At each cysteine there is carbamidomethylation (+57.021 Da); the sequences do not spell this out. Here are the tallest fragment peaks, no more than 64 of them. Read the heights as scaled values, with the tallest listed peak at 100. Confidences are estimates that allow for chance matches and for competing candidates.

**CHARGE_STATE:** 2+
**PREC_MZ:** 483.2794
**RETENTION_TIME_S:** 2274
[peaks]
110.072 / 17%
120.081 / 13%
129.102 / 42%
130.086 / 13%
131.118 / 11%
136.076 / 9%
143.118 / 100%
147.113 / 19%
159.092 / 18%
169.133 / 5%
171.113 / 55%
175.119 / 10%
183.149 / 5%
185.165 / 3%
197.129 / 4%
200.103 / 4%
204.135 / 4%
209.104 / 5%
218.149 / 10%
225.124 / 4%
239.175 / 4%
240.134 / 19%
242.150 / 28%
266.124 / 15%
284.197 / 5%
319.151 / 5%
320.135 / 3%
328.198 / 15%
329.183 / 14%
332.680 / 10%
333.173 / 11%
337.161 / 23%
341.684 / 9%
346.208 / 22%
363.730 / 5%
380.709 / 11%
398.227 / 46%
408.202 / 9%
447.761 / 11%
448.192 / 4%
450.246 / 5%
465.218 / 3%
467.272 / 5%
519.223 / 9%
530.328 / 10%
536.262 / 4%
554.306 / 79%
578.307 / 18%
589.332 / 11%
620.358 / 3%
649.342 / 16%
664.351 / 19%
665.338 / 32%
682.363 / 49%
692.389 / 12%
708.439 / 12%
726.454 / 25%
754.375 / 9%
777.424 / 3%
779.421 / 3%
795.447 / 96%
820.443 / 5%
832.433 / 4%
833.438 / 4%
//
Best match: AVLQAHQAK
Confidence in the match: confident, 99%
PTMs: none
Elemental formula: C42H72N14O12
Precursor error: -1.2 ppm
Intensity explained: 70%
Cleavages seen: 7 of 8
Observed mass: 964.544 Da
Fragment assignments: {"110.07": "imm H", "129.10": "y1-H2O+", "130.09": "y1-NH3+", "143.12": "a2+", "147.11": "y1+", "171.11": "b2+", "200.10": "internal QA", "209.10": "internal AH", "218.15": "y2+", "242.15": "internal LQ", "266.12": "internal HQ", "284.20": "b3+", "328.20": "y3-H2O+", "329.18": "y3-NH3+", "333.17": "y6-NH3++", "337.16": "internal QAH", "341.68": "y6++", "346.21": "y3+", "398.23": "y7++", "408.20": "internal AHQA", "447.76": "y8++", "450.25": "internal LQAH", "465.22": "internal QAHQ", "554.31": "y5+", "620.36": "b6+", "665.34": "y6-NH3+", "682.36": "y6+", "795.45": "y7+"}

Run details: The sample derives from Homo sapiens. Fragmentation method: HCD.